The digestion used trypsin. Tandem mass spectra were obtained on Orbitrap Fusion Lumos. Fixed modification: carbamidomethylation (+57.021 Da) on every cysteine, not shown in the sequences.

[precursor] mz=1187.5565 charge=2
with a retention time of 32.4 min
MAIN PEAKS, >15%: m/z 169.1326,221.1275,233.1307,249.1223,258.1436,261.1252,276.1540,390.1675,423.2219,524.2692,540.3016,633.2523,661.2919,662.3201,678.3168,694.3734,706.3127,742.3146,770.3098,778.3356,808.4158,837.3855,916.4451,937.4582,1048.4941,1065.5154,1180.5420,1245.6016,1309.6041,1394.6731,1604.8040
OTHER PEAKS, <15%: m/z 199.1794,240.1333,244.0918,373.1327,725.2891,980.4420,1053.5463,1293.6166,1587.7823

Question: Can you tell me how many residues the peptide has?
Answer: It has 20 residues.

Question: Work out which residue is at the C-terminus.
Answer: K, lysine.

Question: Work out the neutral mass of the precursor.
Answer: 2373.098 Da, where the mass equals 2 times (m/z − 1.00728).

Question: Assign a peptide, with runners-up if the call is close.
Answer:
* M[+15.9949]IEENHPLTLDQENGITFEK, probability 99%

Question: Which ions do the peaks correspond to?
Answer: y2 276.1540, y3 423.2219, y4 524.2692, y6 694.3734, y7 808.4158, y8 937.4582, y9 1065.5154, y10 1180.5420, y11 1293.6166, y12 1394.6731, y14 1604.8040, b2 261.1252, b3 390.1675, b5 633.2523, b6 770.3098, b8 980.4420, b11 1309.6041, y2-H2O 258.1436, y9-NH3 1048.4941, y14-NH3 1587.7823, b6-CH4SO 706.3127, b8-CH4SO 916.4451, b11-CH4SO 1245.6016, a2 233.1307, a6 742.3146, internal TF-CO 221.1275, internal EN 244.0918, internal TF 249.1223, internal EEN 373.1327, internal PLTLD 540.3016

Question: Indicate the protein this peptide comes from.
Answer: DUF2199 domain-containing protein (Fjoh_1823, A5FIW3), residues 121 to 140.